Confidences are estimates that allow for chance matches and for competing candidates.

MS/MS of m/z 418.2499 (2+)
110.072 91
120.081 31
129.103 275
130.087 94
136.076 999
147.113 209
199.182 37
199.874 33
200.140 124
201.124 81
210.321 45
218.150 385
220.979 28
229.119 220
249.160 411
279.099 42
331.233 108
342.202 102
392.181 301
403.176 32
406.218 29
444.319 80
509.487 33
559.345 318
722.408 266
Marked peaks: y1 = 147.11 | y2 = 218.15 | y3 = 331.23 | y4 = 444.32 | y5 = 559.35 | y6 = 722.41 | b3 = 392.18 | y1-H2O = 129.10 | y1-NH3 = 130.09 | y2-H2O = 200.14 | y2-NH3 = 201.12 | a2 = 249.16 | DL internal = 229.12 | YD internal = 279.10 | DLI internal = 342.20 | imm. Y = 136.08
Peptide call: LYDLIAK
Match probability: 0.99
Next best: none
Mods: none
Chemical formula: C40H66N8O11
Calculated mass: 834.4851 Da
Error: +0.2 ppm
Share of listed intensity explained: 92%
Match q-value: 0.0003
Source protein: DNA topoisomerase 3 (topB, P96583)
Residues: 387-393
Measured neutral mass: 834.485 Da

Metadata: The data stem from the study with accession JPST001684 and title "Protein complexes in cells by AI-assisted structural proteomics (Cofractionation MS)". Taxon: Bacillus subtilis subsp. subtilis str. 168. Sample conditions: strain: 168. The proteins were cleaved with trypsin. Acquired on Q Exactive.